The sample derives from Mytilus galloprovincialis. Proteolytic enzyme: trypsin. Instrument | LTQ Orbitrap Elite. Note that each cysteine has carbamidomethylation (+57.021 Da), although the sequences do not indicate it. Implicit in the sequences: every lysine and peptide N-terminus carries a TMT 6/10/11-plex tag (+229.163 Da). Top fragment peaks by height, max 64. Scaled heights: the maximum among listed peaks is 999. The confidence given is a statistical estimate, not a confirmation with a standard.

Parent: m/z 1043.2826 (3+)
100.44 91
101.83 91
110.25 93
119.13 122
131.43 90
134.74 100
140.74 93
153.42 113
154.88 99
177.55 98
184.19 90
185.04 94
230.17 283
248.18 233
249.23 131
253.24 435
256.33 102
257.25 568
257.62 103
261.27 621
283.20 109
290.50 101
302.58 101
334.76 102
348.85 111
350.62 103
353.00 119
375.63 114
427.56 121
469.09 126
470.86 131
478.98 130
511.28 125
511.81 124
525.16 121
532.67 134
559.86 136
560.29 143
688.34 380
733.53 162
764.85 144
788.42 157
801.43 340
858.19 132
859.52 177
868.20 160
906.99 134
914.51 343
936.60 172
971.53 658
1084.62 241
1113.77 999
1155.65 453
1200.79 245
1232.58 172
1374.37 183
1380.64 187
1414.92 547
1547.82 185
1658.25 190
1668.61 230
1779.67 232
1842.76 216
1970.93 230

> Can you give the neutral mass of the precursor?
Neutral mass: 3126.826 Da; formula: (m/z − 1.00728) × 3.

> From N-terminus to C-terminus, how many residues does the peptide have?
23 residues in total.

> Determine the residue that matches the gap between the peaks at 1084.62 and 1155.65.
gap=71.03; residue=alanine (A); residue mass=71.04

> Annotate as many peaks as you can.
y2 733.53, y6 1113.77, y7 1200.79, y9 1414.92, b3 560.29, b4 688.34, b5 801.43, b6 914.51, b7 971.53, b8 1084.62, b9 1155.65, whole tag 230.17

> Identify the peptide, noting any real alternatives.
NTDQILGLAGCDLLTISPGLLKK - almost certain

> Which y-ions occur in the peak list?
y2, y6, y7 and y9.